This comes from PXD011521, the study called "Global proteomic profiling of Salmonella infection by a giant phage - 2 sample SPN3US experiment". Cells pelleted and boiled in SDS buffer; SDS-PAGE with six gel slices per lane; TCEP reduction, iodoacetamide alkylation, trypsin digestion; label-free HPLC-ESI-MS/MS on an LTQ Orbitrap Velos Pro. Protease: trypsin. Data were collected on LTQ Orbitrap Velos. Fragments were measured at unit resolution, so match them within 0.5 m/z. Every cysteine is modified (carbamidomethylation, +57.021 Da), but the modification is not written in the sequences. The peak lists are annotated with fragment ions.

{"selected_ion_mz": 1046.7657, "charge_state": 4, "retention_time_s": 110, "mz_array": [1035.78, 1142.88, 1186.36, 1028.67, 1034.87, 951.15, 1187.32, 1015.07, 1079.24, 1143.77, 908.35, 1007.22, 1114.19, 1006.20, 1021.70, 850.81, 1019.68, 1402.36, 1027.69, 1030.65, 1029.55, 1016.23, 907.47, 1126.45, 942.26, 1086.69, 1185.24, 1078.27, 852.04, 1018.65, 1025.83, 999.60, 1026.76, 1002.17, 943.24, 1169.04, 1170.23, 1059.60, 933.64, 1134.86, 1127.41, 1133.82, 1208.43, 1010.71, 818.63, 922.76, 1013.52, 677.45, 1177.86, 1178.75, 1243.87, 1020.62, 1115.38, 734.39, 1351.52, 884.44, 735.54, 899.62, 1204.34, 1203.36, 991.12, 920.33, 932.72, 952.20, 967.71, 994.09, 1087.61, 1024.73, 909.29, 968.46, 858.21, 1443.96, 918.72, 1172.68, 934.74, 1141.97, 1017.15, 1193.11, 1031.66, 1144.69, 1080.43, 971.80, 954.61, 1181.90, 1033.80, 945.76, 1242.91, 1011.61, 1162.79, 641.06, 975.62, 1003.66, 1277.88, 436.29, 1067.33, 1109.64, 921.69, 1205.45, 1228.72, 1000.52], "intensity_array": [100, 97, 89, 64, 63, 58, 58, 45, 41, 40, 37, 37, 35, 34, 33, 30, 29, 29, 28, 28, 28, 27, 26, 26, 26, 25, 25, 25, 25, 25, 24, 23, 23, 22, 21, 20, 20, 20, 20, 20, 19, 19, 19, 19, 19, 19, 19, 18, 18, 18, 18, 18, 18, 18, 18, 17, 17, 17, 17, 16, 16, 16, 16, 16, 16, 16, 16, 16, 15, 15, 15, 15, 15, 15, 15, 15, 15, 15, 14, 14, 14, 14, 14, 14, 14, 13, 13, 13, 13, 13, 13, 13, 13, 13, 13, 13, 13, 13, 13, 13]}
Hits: no peptide assigned
Measured neutral mass: 4183.034 Da